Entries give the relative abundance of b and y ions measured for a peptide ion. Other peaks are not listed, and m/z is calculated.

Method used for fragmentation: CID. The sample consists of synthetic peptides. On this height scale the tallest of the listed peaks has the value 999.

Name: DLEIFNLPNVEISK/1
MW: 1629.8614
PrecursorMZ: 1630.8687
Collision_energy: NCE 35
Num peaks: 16
575.340 20 y5
732.356 30 b6
786.436 999 y7
845.440 190 b7
899.520 170 y8
942.493 10 b8
1013.563 130 y9
1056.536 20 b9
1155.604 120 b10
1160.631 150 y10
1273.715 150 y11
1284.647 60 b11
1397.731 70 b12
1402.758 60 y12
1484.763 30 b13
1515.842 290 y13

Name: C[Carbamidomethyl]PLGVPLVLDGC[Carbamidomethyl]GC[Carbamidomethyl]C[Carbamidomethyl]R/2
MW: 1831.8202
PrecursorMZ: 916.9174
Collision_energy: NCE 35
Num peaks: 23
371.175 50 b3
428.196 50 b4
499.186 100 y8++
527.265 240 b5
552.202 20 y4
605.262 10 y10++
624.317 10 b6
653.789 60 y11++
731.834 30 y13++
737.401 40 b7
769.254 170 y6
788.376 40 y14++
836.470 80 b8
884.281 130 y7
949.554 40 b9
997.365 130 y8
1064.581 80 b10
1096.433 60 y9
1209.517 20 y10
1306.570 999 y11
1405.638 30 y12
1462.660 90 y13
1575.744 10 y14

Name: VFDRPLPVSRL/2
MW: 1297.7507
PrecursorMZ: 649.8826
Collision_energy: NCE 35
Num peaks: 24
247.144 30 b2
288.203 180 y2
342.724 10 y6++
362.171 30 b3
375.235 20 y3
391.250 10 y7++
413.235 400 b7++
462.769 20 b8++
469.301 999 y8++
474.303 30 y4
506.285 10 b9++
518.272 480 b4
526.814 60 y9++
571.356 180 y5
584.335 360 b10++
600.348 20 y10++
615.325 30 b5
684.440 30 y6
728.409 170 b6
781.493 649 y7
825.462 30 b7
924.530 140 b8
1011.562 70 b9
1052.621 40 y9

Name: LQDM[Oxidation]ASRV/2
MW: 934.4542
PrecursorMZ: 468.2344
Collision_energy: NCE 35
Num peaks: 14
242.150 310 b2
274.187 60 y2
347.663 10 y6++
357.177 70 b3
361.219 100 y3
409.695 310 b7++
411.692 170 y7++
432.257 100 y4
504.212 30 b4
575.249 30 b5
579.292 100 y5
662.281 20 b6
694.319 999 y6
822.377 30 y7